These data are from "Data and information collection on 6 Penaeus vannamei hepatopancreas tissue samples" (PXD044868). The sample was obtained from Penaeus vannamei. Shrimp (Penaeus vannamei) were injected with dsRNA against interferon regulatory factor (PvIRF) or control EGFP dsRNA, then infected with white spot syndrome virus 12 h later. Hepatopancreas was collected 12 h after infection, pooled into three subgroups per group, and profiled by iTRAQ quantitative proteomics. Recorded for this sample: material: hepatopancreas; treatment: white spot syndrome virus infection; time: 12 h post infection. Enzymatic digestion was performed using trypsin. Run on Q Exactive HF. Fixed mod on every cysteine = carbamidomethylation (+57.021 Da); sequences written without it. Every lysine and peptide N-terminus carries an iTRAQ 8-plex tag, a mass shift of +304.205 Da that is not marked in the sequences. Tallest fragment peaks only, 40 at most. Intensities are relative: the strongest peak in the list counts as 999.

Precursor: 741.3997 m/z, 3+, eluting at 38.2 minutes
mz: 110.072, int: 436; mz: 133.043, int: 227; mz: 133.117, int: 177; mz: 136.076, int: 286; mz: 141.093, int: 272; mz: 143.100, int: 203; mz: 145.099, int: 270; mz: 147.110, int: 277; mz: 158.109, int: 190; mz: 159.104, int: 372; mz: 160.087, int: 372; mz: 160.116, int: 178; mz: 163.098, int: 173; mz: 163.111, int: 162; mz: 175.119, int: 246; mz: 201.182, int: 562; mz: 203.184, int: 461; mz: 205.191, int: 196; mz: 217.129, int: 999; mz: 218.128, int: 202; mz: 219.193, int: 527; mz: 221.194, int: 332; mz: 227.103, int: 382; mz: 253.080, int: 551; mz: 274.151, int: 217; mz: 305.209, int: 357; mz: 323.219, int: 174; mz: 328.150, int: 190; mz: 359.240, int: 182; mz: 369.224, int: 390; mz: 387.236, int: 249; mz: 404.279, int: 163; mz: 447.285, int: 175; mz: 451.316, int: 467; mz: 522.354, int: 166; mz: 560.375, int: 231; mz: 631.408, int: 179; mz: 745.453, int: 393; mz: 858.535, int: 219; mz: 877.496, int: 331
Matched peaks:
451.32 → y1
745.45 → b5
877.50 → y5
560.38 → b3
133.04 → immonium C(cam)
858.54 → b6
631.41 → b4
447.29 → b2
522.35 → y2
First choice: AALANLCPETPEEAK (confidence 99%)
Chemical formula: C82[13C]14H160N24[15N]2O31S; Theoretical neutral mass: 2221.1874 Da; Precursor error: -4.6 ppm; Bonds covered: 8 of 14; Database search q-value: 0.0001; Neutral mass: 2221.177 Da; Peptide ends: one end was not made by the enzyme